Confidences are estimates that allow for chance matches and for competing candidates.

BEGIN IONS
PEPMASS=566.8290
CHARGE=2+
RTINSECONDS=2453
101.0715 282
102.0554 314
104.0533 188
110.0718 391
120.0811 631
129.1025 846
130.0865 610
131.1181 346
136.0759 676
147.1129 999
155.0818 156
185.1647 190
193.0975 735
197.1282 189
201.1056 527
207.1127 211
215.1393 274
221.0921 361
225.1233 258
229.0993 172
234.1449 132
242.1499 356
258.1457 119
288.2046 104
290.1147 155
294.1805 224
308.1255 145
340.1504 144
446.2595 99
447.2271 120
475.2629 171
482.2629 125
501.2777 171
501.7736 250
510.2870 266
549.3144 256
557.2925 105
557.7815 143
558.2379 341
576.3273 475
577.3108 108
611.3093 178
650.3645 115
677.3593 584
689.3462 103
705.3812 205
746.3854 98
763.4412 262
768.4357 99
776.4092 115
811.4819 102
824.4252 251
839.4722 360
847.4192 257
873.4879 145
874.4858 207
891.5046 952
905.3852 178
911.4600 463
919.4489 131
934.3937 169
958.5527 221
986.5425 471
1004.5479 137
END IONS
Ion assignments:
147.1129 → y(1)
294.1805 → y(2)
650.3645 → y(5)
763.4412 → y(6)
891.5046 → y(7)
446.2595 → y(7) 2+
510.2870 → y(8) 2+
242.1499 → b(2)
768.4357 → b(6)
839.4722 → b(7)
986.5425 → b(8)
129.1025 → y(1)-H2O
130.0865 → y(1)-NH3
873.4879 → y(7)-H2O
874.4858 → y(7)-NH3
501.2777 → y(8)-H2O 2+
501.7736 → y(8)-NH3 2+
225.1233 → b(2)-NH3
811.4819 → a(7)
958.5527 → a(8)
101.0715 → Imm-Q
102.0554 → Imm-E
120.0811 → Imm-F
Top hit: LQQLREAFK
Confidence: high
Modified residues: none | Elemental formula: C51H85N15O14 | Calculated mass: 1131.6400 Da | Precursor error: +3.0 ppm | Explained intensity: 45% | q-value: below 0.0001 | Source protein: Aldehyde dehydrogenase family 3 member B1 (Aldh3b1, Q80VQ0) | Location: 8-16 | Precursor neutral mass: 1131.643 Da | Residues the ladder does not order: R5-E6

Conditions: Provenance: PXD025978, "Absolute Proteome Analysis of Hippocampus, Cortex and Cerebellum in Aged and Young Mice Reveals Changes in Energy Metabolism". This sample is of Mus musculus origin. The sample: strain: C57BL/10J; extract: SDS lysate, MED FASP LysC and trypsin digest. Proteolytic enzyme: trypsin. Tandem mass spectra were obtained on Q Exactive HF by means of HCD fragmentation.